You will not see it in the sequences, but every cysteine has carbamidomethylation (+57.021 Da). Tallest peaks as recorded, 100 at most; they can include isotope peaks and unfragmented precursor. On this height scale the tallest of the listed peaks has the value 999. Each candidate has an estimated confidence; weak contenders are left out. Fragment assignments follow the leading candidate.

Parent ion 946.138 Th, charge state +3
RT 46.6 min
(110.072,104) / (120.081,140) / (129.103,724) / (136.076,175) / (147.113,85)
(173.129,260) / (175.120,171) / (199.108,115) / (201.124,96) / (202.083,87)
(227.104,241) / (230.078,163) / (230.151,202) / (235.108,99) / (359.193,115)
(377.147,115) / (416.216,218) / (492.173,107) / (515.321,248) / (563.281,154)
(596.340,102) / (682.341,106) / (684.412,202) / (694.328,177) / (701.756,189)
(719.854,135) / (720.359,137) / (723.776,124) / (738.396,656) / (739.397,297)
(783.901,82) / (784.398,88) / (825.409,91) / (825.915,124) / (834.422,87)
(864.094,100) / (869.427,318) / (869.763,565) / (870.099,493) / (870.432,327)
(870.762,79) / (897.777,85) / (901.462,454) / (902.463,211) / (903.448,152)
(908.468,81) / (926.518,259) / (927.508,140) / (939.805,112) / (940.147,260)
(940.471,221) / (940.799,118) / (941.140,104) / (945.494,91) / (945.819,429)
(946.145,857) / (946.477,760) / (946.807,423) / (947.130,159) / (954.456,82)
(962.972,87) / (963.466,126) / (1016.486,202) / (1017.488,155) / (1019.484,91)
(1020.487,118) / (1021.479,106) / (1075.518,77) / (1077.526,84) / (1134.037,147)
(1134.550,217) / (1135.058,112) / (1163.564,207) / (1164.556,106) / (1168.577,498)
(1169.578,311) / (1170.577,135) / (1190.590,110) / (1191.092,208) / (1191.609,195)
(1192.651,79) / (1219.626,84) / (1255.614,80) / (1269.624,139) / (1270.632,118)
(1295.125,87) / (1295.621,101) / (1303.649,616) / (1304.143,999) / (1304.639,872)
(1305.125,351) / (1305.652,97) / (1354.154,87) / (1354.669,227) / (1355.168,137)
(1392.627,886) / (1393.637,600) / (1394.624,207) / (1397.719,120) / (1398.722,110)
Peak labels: 147.113 (y1 +K), 359.193 (y3 +PD), 416.216 (y4 +G), 563.281 (y5 +F), 694.328 (y6 +M), 908.468 (y8 +TI), 1168.577 (y10 +PY), 1269.624 (y11 +T), 1397.719 (y12 +K), 825.409 (y14 2+ +HD), 962.972 (y16 2+ +QF), 1020.487 (y17 2+ +D), 1134.037 (y19 2+ +NL), 1190.590 (y20 2+ +L), 1303.649 (y22 2+ +PE), 869.427 (y22 3+), 1354.154 (y23 2+ +T), 230.151 (b2 +KT), 719.854 (b12 2+), 783.901 (b13 2+ +K), 834.422 (b14 2+ +T), 129.103 (y1-H2O), 954.456 (y16-NH3 2+), 1295.125 (y22-NH3 2+), 825.915 (b14-NH3 2+), 939.805 (prec-H2O 3+), 682.341 (int(PELNLD)), 110.072 (imm(H)), 120.081 (imm(F)), 136.076 (imm(Y)), 720.359 (b12 2+ M+1), 784.398 (b13 2+ M+1), 869.763 (y22 3+ M+1), 870.099 (y22 3+ M+2), 870.432 (y22 3+ M+3), 940.147 (prec-H2O 3+ M+1), 963.466 (y16 2+ M+1), 1169.578 (y10 M+1), 1170.577 (y10 M+2), 1191.092 (y20 2+ M+1), 1270.632 (y11 M+1), 1295.621 (y22-NH3 2+ M+1), 1304.143 (y22 2+ M+1), 1304.639 (y22 2+ M+2), 1398.722 (y12 M+1)
Ranked matches:
#1 KTPELNLDQFHDKTPYTIMFGPDK selected as M+1, strong, 90%
Explained intensity: 45%
Precursor neutral mass: 2835.392 Da (M+1 peak)
Stretches of unproven order: P3-E4, N6-L7, Q9-F10, H11-D12, P15-Y16, T17-I18, P22-D23

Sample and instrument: Biological source: Homo sapiens. Fragmentation | HCD.